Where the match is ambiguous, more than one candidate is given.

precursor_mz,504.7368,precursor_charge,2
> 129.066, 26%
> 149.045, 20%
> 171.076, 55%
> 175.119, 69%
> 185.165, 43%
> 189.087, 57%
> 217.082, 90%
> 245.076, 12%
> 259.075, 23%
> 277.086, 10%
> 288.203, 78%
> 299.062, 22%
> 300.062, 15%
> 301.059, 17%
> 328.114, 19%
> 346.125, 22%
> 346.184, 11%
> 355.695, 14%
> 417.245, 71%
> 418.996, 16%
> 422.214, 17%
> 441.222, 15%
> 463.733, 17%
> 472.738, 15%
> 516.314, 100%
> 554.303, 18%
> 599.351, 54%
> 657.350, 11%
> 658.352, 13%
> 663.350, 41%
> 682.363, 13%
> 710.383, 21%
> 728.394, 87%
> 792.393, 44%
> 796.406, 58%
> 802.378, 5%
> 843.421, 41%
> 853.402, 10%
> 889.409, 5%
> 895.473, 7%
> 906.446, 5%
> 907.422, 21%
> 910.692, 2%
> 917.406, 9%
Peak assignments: y1 = 175.119, y2 = 288.203, y3 = 417.245, y4 = 516.314, y5 = 663.350, y6 = 792.393, y7 = 907.422, b2 = 217.082, b3 = 346.125, y5-CH4SO = 599.351, y6-CH4SO = 728.394, y7-CH4SO = 843.421, y7-H2O = 889.409, b3-H2O = 328.114, a2 = 189.087, p-CH4SO^2 = 472.738, internal DE = 245.076, internal EM[Oxidation]-H2O = 259.075, internal EM[Oxidation] = 277.086
Peptide: TDEM[Oxidation]VELR, probability 99%
Calculated mass: 1007.4594 Da; Error: -0.3 ppm; Matched intensity: 65%; Source protein: Heterogeneous nuclear ribonucleoprotein K (HNRNPK, P61978); Position in protein: 39-46; Measured neutral mass: 1007.459 Da

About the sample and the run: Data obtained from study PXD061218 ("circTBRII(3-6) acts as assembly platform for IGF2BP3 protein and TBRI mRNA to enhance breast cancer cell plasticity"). The sample originates from Homo sapiens. Sample details: strain: MDA-MB-231; material: cell lysate; extract: RNA pull-down with biotinylated antisense probe, on-bead tryptic digest. The digestion used trypsin. Mass spectrometer Orbitrap Exploris 480, fragmentation HCD.